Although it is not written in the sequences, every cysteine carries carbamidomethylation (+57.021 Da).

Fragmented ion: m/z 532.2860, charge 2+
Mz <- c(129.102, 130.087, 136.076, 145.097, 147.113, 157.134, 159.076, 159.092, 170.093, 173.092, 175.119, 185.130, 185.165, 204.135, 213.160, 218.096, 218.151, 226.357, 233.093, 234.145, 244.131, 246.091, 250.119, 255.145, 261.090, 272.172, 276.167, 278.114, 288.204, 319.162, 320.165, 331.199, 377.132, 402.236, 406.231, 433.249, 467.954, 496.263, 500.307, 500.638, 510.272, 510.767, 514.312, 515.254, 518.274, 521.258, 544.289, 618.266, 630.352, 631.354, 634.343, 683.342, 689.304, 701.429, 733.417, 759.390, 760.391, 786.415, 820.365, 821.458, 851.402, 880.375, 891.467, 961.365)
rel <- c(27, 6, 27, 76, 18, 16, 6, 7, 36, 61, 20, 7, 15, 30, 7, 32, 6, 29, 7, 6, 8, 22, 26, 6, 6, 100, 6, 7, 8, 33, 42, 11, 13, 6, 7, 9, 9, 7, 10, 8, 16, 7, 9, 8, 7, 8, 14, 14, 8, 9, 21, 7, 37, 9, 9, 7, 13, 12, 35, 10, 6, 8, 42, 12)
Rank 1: TAASVIDTASK
Confidence: high, 99%
Mods: none
Theoretical neutral mass: 1062.5557 Da
Mass error: +1.6 ppm
Intensity explained: 23%
Bonds covered: 9 of 10
Protein match: Rho guanine nucleotide exchange factor 17 (ARHGEF17, Q96PE2)
Measured neutral mass: 1062.557 Da
Termini: one end was not made by the enzyme
Residues whose order the peaks leave open: T1-A2
Interpreted peaks: 145.097 a2 | 173.092 b2 | 129.102 y1-18 | 634.343 y6 | 147.113 y1 | 733.417 y7 | 244.131 b3 | 521.258 y5 | 759.390 b8 | 406.231 y4 | 130.087 y1-17 | 234.145 y2

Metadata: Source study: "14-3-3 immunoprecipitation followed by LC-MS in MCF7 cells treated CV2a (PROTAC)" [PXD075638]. Organism: Homo sapiens. Experimental condition: strain: MCF7; material: cells; extract: pan-14-3-3 immunoprecipitation. The digest was prepared with trypsin. The mass spectrometer used was Orbitrap Exploris 480, with HCD as the fragmentation method.